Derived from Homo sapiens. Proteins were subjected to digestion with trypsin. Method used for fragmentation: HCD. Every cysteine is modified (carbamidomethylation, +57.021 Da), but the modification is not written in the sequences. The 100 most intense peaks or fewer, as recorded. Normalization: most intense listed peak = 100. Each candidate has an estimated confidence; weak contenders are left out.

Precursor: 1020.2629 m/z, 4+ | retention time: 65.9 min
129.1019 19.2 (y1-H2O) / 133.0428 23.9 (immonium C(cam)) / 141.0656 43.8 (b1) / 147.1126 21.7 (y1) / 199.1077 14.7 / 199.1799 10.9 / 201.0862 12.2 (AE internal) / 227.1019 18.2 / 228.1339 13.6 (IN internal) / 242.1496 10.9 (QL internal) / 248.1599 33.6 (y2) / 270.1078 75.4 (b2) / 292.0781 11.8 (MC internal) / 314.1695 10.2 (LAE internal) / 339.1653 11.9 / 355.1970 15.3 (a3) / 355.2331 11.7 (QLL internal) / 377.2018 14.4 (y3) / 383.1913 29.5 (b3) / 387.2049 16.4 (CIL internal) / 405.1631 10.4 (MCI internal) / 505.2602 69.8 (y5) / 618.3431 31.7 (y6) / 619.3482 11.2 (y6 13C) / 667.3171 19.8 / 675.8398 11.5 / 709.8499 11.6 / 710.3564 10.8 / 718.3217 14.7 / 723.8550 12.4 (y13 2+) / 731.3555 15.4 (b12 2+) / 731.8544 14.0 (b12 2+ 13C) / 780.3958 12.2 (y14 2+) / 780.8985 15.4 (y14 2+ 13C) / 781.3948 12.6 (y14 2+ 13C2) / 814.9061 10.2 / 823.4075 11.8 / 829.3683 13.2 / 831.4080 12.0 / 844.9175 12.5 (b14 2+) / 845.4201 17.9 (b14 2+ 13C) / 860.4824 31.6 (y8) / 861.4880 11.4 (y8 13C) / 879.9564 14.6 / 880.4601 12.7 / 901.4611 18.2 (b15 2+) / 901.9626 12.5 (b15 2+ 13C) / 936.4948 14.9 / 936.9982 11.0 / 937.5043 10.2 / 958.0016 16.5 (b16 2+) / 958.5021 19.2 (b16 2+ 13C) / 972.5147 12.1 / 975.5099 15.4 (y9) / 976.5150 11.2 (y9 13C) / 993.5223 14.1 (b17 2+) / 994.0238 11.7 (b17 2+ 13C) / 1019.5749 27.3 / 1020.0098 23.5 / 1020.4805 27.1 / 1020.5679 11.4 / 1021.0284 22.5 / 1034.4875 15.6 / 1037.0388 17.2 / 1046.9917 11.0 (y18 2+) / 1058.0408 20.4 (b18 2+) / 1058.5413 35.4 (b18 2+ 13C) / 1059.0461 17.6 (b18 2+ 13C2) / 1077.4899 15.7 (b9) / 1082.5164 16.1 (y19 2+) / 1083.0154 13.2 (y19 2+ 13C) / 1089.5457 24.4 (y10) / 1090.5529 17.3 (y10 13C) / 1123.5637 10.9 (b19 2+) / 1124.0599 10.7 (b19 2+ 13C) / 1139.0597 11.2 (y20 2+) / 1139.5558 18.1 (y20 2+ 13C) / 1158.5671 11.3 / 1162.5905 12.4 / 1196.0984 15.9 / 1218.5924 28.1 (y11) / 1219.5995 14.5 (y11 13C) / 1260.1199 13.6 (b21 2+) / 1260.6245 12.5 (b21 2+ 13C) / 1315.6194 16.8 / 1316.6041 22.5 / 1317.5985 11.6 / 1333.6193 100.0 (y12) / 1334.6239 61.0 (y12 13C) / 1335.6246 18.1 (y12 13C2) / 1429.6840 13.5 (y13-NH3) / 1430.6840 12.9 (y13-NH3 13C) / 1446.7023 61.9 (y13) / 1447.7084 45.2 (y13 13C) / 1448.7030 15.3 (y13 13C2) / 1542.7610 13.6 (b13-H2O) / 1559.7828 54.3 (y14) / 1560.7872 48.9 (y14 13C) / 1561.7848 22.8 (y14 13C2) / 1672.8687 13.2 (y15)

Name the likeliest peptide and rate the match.
(carb)-PEINTNHLDKQQVQLLAEMCILIDENDNKIGAETK
Reliability: near certain

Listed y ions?
y1, y2, y3, y5, y6, y8, y9, y10, y11, y12, y13, y14, y15, y18, y19 and y20.

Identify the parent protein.
Isopentenyl-diphosphate Delta-isomerase 1 (IDI1, Q13907), residues 2 to 36.